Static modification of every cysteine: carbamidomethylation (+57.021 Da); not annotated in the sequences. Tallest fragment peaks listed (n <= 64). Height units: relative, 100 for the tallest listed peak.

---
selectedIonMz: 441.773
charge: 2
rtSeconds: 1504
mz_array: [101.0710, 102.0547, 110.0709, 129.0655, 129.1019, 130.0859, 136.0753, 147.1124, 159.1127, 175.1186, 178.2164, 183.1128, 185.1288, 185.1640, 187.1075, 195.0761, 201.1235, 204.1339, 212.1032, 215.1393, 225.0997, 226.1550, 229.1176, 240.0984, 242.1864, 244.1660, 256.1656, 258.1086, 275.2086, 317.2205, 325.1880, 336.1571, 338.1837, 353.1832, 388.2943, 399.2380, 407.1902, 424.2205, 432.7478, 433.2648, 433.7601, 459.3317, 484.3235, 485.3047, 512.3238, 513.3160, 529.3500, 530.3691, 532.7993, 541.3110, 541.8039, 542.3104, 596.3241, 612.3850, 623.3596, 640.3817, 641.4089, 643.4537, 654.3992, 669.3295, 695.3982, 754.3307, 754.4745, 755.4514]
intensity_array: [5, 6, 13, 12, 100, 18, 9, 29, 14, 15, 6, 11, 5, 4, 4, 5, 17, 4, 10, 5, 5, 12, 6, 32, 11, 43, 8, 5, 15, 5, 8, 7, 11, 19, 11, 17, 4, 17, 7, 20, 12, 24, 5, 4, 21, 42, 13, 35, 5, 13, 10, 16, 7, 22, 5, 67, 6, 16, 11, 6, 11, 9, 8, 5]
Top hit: [-18.0106]-EQLAALKK
Estimated probability: 75%
Identified fragments:
* 101.07 = immonium Q
* 102.05 = immonium E
* 129.10 = y1-H2O
* 130.09 = y1-NH3
* 147.11 = y1
* 212.10 = a2
* 240.10 = b2
* 256.17 = int. LAA
* 275.21 = y2
* 325.19 = a3
* 336.16 = b3-NH3
* 353.18 = b3
* 388.29 = y3
* 407.19 = b4-NH3
* 424.22 = b4
* 433.26 = precursor-NH3++
* 459.33 = y4
* 530.37 = y5
* 643.45 = y6
* 754.47 = y7-NH3

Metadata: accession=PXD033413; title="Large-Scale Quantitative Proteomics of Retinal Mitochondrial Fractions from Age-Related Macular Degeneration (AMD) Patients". The sample was taken from Homo sapiens. Recorded for this sample: material: retinal pigment epithelium, organelle-enriched fraction; clinical group: no AMD (Minnesota Grading System stage 1). The protease here was trypsin. The instrument in this experiment was Orbitrap Fusion Lumos.